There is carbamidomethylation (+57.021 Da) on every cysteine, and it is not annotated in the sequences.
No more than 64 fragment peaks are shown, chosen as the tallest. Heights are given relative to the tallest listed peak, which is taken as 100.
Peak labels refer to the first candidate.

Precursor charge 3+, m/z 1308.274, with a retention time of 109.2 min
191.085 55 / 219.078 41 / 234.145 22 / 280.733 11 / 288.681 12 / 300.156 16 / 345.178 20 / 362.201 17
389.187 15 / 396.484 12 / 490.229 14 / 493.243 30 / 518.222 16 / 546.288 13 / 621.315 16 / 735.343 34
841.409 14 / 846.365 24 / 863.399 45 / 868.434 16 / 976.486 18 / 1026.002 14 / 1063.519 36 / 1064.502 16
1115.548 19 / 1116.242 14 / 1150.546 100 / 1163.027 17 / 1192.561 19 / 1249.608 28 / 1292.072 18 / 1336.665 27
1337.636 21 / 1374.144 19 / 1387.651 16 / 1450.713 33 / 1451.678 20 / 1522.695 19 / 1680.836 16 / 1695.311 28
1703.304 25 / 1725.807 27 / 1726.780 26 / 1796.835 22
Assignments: 1150.546 (y10), 191.085 (a2), 863.399 (y7), 219.078 (b2), 1063.519 (y9), 735.343 (y6), 1450.713 (y13), 493.243 (y4), 1249.608 (y11), 1725.807 (y16), 1336.665 (y12), 1703.304 (y32(2+)), 846.365 (y7-NH3), 234.145 (y2), 345.178 (y3-NH3), 1192.561 (y23-NH3(2+)), 1522.695 (b14), 976.486 (y8), 1163.027 (b23-NH3(2+)), 362.201 (y3), 300.156 (int IGE), 518.222 (b5), 389.187 (b4), 1026.002 (b20(2+)), 490.229 (a5)
Top candidate: SMIGEPTNFVHTAHVGSGDLFSGMNSVSSIQNQMQSK
Match probability: 0.90
Modified residues: none
Chemical formula: C165H260N48O57S3
Monoisotopic mass: 3921.8084 Da
Cleavages seen: 17 of 36
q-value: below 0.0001
Measured neutral mass: 3921.800 Da
Stretches of unproven order: S1-M2, I3-G4, P6-H14, V15-L20, S22-M24, N32-Q33, S36-K37

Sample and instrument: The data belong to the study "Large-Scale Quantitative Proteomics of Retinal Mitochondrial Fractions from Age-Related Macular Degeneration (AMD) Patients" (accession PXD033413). In terms of species, the sample is from Homo sapiens. Sample details: material: retinal pigment epithelium, organelle-enriched fraction; clinical group: no AMD (Minnesota Grading System stage 1). Enzymatic digestion was performed using trypsin. Instrument for these spectra: Orbitrap Fusion Lumos.